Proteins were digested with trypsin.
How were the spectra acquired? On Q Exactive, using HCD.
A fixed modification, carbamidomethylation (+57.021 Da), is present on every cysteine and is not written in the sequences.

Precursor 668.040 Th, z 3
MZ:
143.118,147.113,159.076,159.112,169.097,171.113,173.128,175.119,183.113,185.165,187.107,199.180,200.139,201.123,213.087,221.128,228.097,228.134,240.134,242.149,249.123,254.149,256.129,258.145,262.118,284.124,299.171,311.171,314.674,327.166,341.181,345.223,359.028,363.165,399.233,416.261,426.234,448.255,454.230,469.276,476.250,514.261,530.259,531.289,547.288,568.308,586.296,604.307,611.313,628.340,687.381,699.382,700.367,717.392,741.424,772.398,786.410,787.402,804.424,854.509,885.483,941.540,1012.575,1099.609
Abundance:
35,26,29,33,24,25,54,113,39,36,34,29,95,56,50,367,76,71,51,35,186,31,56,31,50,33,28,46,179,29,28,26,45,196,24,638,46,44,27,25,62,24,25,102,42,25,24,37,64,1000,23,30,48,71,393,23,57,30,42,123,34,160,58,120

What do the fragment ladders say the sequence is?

Precursor neutral mass is 2001.098 Da (m/z 668.040, charge state 3+).

From a start of water plus a proton (19.018), the y ions read from the C-terminal end:
y1 175.119: +156.101 = R
y3 345.223: +170.104 = a gap that fits A + V, or G + L/I (order open)
y4 416.261: +71.038 = A
y5 531.289: +115.028 = D
y6 628.340: +97.051 = P
y7 741.424: +113.084 = L/I
y8 854.509: +113.085 = L/I
y9 941.540: +87.031 = S
y10 1012.575: +71.035 = A
y11 1099.609: +87.034 = S
From the final y ion to the full peptide (MH+): 902.50 = an unassigned stretch

b series, reading in from the N-terminus, initial value a proton (1.007):
b2 249.123: +248.116 = a gap that fits F + T (order open)
b3 363.165: +114.042 = N
b4 476.250: +113.085 = L/I
b5 547.288: +71.038 = A
b6 604.307: +57.019 = G
b7 717.392: +113.085 = L/I
b8 804.424: +87.032 = S

Between the cleavages of b 804.424 and y 1099.609, by the precursor mass: 99.08 = V

That gives <gap 248.116>NLAGLSVSASLLPDA<gap 170.104>R; these steps do not settle the rest. Any L could be I.

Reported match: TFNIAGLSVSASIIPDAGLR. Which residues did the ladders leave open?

TF weighs 248.116, for the gap of 248.116.
GL weighs 170.106, for the gap of 170.104.
Calculated mass 2001.089 Da; observed 2001.098 Da.

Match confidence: very strong
Fragment assignments: 175.119 -> y1+, 345.223 -> y3+, 416.261 -> y4+, 531.289 -> y5+, 628.340 -> y6+, 314.674 -> y6++, 741.424 -> y7+, 854.509 -> y8+, 941.540 -> y9+, 1012.575 -> y10+, 1099.609 -> y11+, 249.123 -> b2+, 363.165 -> b3+, 476.250 -> b4+, 547.288 -> b5+, 604.307 -> b6+, 717.392 -> b7+, 804.424 -> b8+, 399.233 -> y4-NH3+, 514.261 -> y5-NH3+, 611.313 -> y6-NH3+, 530.259 -> b5-NH3+, 586.296 -> b6-H2O+, 699.382 -> b7-H2O+, 700.367 -> b7-NH3+, 786.410 -> b8-H2O+, 787.402 -> b8-NH3+, 885.483 -> b9-H2O+, 221.128 -> a2+, 448.255 -> a4+, 143.118 -> int(GL-CO), 159.076 -> int(SA), 159.112 -> int(SV-CO), 169.097 -> int(SV-H2O), 171.113 -> int(GL), 173.128 -> int(LS-CO), 183.113 -> int(LS-H2O), 187.107 -> int(SV), 200.139 -> int(NI-CO), 201.123 -> int(LS), 213.087 -> int(PD), 228.134 -> int(NI), 240.134 -> int(GLS-H2O), 242.149 -> int(IAG), 258.145 -> int(GLS), 262.118 -> int(FN), 284.124 -> int(PDA), 299.171 -> int(NIA), 454.230 -> int(PDAGL)